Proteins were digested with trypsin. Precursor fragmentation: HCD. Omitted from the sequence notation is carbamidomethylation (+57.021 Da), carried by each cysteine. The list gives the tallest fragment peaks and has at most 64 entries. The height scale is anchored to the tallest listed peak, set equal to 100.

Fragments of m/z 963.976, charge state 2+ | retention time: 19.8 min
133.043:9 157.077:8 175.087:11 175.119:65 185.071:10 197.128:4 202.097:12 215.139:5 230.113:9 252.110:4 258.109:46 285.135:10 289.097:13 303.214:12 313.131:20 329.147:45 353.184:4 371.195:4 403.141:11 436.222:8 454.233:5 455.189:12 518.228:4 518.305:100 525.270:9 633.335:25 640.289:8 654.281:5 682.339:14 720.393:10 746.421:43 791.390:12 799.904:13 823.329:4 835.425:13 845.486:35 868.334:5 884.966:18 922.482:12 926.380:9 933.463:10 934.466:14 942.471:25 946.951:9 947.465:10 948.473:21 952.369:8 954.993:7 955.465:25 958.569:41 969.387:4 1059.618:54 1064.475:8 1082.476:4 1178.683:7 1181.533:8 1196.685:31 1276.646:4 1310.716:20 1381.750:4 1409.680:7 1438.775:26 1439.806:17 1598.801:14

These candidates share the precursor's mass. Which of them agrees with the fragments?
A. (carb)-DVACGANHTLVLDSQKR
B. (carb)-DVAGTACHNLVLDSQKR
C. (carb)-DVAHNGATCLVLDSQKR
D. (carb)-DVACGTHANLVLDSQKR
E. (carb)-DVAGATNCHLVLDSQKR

A; (carb)-DVACGANHTLVLDSQKR.

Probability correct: 0.99
Fragment matches: 133.043 = imm. C(cam); 175.119 = y1; 197.128 = TL-H2O internal; 215.139 = TL internal; 230.113 = a2; 252.110 = NH internal; 258.109 = b2; 289.097 = ACG internal; 303.214 = y2; 329.147 = b3; 403.141 = CGAN internal; 518.305 = y4; 633.335 = y5; 746.421 = y6; 791.390 = y14-NH3++; 799.904 = y14++; 835.425 = y15++; 845.486 = y7; 868.334 = b8; 884.966 = y16++; 952.369 = b9-NH3; 955.465 = precursor-NH3++; 958.569 = y8; 969.387 = b9; 1059.618 = y9; 1064.475 = b10-H2O; 1082.476 = b10; 1181.533 = b11; 1196.685 = y10; 1310.716 = y11; 1381.750 = y12; 1438.775 = y13; 1598.801 = y14